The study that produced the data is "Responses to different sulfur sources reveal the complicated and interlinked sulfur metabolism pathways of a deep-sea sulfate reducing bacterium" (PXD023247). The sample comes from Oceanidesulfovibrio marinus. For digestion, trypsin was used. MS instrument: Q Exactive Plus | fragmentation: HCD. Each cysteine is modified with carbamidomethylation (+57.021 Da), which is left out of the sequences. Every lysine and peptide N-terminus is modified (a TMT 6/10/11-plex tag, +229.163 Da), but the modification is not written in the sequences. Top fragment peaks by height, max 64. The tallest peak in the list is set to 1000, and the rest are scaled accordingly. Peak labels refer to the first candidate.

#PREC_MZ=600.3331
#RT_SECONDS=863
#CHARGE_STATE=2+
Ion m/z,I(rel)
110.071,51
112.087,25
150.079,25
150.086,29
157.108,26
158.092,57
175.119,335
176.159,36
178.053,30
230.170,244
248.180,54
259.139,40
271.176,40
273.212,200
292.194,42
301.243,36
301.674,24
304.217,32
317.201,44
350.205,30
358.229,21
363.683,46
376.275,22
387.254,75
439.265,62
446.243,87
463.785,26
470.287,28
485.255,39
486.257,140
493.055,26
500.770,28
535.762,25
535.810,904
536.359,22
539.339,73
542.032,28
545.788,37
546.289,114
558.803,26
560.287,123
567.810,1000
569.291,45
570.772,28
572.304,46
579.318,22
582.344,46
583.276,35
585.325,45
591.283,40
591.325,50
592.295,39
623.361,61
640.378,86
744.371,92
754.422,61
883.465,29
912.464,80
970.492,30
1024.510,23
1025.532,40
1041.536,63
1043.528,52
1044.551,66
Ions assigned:
- imm. R-NH3, 112.087
- y1-H2O, 157.108
- y1-NH3, 158.092
- y1, 175.119
- cleaved tag, 230.170
- y2-NH3, 271.176
- b1, 317.201
- y4-NH3, 439.265
- b2, 446.243
- b3, 560.287
- precursor-H2O++, 591.325
- y6, 640.378
- b5, 744.371
- y7, 754.422
- y8, 883.465
- b7, 912.464
- b8, 1025.532
Possible sequences:
1. SENPSPALR (confident, 99%)
Mods: only the fixed ones; Calculated monoisotopic mass: 1198.6509 Da; Error: +0.6 ppm; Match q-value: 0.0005; Neutral mass: 1198.652 Da; Stretches of unproven order: P4-S5, P6-A7